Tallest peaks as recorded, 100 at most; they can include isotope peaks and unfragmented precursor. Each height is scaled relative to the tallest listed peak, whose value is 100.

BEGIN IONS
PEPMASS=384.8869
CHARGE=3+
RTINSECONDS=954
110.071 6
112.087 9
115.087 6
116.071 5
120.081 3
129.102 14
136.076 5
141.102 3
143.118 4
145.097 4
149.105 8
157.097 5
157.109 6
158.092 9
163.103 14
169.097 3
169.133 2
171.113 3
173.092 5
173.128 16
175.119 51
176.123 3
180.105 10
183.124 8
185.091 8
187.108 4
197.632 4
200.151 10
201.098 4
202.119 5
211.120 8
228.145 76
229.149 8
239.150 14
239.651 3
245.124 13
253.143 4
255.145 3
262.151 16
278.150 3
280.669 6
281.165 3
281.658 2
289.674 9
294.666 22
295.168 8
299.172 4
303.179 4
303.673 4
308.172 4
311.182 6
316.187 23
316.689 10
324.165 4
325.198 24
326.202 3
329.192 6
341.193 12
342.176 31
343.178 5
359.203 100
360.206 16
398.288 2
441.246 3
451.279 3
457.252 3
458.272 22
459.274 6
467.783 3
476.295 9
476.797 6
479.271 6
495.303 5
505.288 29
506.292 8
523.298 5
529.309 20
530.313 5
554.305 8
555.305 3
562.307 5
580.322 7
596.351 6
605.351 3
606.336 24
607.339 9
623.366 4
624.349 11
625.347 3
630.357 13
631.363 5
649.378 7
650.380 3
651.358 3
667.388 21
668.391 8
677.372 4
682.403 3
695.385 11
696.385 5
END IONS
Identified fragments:
- 359.203: y3
- 228.145: b2
- 175.119: y1
- 342.176: y3-NH3
- 505.288: b5-H2O
- 325.198: b3
- 606.336: b6-H2O
- 458.272: y4
- 667.388: a7
- 529.309: y5
- 262.151: y2
- 360.206: y3 isotope
- 163.103: b3^2
- 630.357: y6
- 245.124: y2-NH3
- 341.193: y3-H2O
- 624.349: b6
- 695.385: b7
- 200.151: a2
- 180.105: y3^2
- 112.087: imm. R-NH3
- 158.092: y1-NH3
- 607.339: b6-H2O isotope
- 185.091: int(PS)
- 668.391: a7 isotope
- 506.292: b5-H2O isotope
- 211.120: b2-NH3
- 229.149: b2 isotope
- 596.351: a6
- 157.109: y1-H2O
- 459.274: y4 isotope
- 173.092: int(TA)
- 157.097: int(PS-CO)
- 631.363: y6 isotope
- 523.298: b5
- 495.303: a5
- 530.313: y5 isotope
- 343.178: y3-NH3 isotope
- 696.385: b7 isotope
- 143.118: int(AV-CO)
- 303.673: b6-H2O^2
- 308.172: b3-NH3
- 145.097: int(TA-CO)
- 677.372: b7-H2O
- 625.347: b6 isotope
- 169.097: int(AP)
- 326.202: b3 isotope
- 441.246: y4-NH3
- 176.123: y1 isotope
- 141.102: int(AP-CO)
- 171.113: int(AV)
Peptide call: RAPPTTAVPSR
Conf.: 0.99
Mass error: -1.9 ppm
Backbone bonds with an ion: 8 of 10
Precursor neutral mass: 1151.639 Da
Order not fixed by the main ion series: R1-A2, P4-T5

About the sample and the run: Conditions of this sample: run type: standard. Which fragmentation method? HCD. These are synthetic peptides, not a digest.